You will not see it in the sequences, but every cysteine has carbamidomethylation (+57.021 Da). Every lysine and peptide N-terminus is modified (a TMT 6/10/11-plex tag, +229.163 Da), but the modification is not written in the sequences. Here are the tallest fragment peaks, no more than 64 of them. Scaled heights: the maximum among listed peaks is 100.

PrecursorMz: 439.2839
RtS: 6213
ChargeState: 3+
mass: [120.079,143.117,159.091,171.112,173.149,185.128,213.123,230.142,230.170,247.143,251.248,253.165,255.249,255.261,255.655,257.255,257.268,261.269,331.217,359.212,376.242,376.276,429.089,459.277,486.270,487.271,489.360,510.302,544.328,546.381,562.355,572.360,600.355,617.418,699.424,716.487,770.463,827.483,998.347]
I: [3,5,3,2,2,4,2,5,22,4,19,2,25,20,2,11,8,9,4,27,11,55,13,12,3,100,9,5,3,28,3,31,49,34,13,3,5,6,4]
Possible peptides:
1. EQLVAGLK 0.99
Modified residues: only the fixed ones | Calculated monoisotopic mass: 1314.8277 Da | Mass error: +1.7 ppm | Intensity explained: 72% | Bond coverage: 7 of 7 | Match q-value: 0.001 | Stretches of unproven order: none
Marked peaks:
376.276: y1
489.360: y2
546.381: y3
617.418: y4
716.487: y5
359.212: b1
487.271: b2
600.355: b3
699.424: b4
770.463: b5
827.483: b6
331.217: a1
459.277: a2
572.360: a3
143.117: int. VA-28
171.112: int. VA
230.170: whole tag

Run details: Organism of origin: Cyprinodon variegatus. Recorded for this sample: run type: fraction series; material: liver; sex: male; TMT mix: 5 ethinyl estradiol 100 ng/L pools and 5 solvent control (DMSO) pools; time: 7 days exposure. Protease used: trypsin. Instrument for these spectra: LTQ Orbitrap Elite.